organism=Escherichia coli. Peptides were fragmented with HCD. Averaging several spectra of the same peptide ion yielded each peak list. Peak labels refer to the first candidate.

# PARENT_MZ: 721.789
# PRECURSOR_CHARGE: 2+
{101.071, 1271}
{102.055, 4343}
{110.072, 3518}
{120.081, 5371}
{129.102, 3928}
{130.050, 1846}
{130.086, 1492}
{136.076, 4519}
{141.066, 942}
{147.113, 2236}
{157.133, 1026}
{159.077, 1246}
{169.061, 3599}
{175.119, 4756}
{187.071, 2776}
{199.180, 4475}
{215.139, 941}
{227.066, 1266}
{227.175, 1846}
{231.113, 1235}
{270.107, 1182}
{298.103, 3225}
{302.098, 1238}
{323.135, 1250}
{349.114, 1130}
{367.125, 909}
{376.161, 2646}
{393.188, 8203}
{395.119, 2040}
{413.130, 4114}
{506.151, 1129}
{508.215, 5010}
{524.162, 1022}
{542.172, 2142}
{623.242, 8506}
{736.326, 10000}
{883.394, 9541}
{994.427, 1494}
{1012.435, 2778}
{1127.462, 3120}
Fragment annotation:
102.055,a1
120.081,Imm-F
159.077,a2
169.061,b2-H2O
175.119,y1
187.071,b2
298.103,b3-H2O
302.098,GED internal
376.161,y2-NH3
393.188,y2
413.130,b4-H2O
508.215,y3
542.172,b5-H2O
623.242,y4
736.326,y5
883.394,y6
994.427,y7-H2O
1012.435,y7
1127.462,y8
Rank 1: EGEDEFLDDW[Dioxidation]R
Certainty: high
Also possible: none
Modifications: dioxidation on W10
Bonds covered: 9 of 10
Taxon: Escherichia coli